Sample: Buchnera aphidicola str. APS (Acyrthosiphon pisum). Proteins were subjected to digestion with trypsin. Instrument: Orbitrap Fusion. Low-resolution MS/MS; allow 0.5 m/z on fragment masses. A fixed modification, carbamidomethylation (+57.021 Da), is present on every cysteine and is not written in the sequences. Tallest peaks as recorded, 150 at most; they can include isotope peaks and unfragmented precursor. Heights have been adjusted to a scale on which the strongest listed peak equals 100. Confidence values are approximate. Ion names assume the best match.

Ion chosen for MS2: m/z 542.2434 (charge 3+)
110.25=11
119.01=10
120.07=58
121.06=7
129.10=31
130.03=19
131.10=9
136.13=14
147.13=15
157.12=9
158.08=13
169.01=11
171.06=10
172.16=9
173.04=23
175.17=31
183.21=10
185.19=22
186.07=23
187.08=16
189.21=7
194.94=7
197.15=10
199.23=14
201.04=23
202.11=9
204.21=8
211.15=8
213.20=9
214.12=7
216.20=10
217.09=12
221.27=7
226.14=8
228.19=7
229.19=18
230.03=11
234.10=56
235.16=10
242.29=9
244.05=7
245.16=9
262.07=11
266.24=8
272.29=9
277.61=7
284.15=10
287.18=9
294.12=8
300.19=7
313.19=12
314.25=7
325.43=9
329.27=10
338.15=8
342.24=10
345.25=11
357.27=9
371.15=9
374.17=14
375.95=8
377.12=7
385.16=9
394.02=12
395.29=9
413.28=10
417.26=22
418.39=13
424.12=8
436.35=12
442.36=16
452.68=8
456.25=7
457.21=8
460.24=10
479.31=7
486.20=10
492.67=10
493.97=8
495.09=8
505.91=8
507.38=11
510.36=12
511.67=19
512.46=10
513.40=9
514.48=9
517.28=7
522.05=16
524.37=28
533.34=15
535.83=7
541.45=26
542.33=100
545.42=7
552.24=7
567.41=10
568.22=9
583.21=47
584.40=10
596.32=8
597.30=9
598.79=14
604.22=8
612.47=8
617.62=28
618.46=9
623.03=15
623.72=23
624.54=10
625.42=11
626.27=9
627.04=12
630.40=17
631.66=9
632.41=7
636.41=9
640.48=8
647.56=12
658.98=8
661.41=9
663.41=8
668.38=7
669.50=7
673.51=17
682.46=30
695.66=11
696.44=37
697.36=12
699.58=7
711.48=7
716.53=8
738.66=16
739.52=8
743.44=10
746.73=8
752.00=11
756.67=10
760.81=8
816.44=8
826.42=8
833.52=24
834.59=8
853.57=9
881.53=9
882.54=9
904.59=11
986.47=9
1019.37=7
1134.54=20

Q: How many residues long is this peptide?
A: It has 13 residues.

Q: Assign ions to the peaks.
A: 120.07 = F immonium, 157.12 = y1-H2O, 175.17 = y1, 234.10 = a2, 245.16 = b2-NH3, 262.07 = b2, 345.25 = b3-H2O, 417.26 = y6++, 510.36 = y8++, 583.21 = y4, 584.40 = y4 iso1, 682.46 = y11++, 696.44 = y5, 697.36 = y5 iso1, 833.52 = y6, 834.59 = y6 iso1, 1134.54 = y9

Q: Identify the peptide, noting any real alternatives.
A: NFTQDDAHIFCTR
Probability: 0.99
Other contenders: n/a

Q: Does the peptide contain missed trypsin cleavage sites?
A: None.

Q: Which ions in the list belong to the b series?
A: b2.

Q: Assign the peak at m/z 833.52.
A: m/z 833.52 = y6; the last 6 residues (HIFCTR), charge 1+.